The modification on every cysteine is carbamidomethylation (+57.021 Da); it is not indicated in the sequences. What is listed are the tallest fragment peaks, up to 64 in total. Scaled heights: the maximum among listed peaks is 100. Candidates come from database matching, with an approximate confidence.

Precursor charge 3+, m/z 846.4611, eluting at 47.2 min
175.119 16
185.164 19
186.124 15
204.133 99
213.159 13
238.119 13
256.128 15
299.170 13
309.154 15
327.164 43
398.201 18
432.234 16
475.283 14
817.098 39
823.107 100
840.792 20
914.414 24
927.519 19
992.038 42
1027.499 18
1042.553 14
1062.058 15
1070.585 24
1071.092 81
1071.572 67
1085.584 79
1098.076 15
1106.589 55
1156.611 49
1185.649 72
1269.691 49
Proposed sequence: APGTAGTETQIQLLAPLREDSAIGK (strong)
Theoretical neutral mass: 2536.3497 Da; From protein: Methylmalonyl-CoA epimerase (RAM_08010, A0A9R0NT12); Protein positions: 55-79; Precursor neutral mass: 2536.361 Da; Order not fixed by the main ion series: A1-T4, G6-Q10, Q12-L13, P16-D20, S21-I23, G24-K25
Peaks accounted for:
204.133: y2
475.283: y5
1085.584: y10
1156.611: y11
1269.691: y12
1070.585: y20^2
327.164: b4
398.201: b5
914.414: b10
1027.499: b11
186.124: y2-18
1062.058: y20-17^2
309.154: b4-18
299.170: a4
238.119: PGT-18 internal
256.128: PGT internal

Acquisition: Species of origin: Amycolatopsis mediterranei S699. Sample conditions: material: cells. Cleavage enzyme: trypsin. The measurements were made on Q Exactive.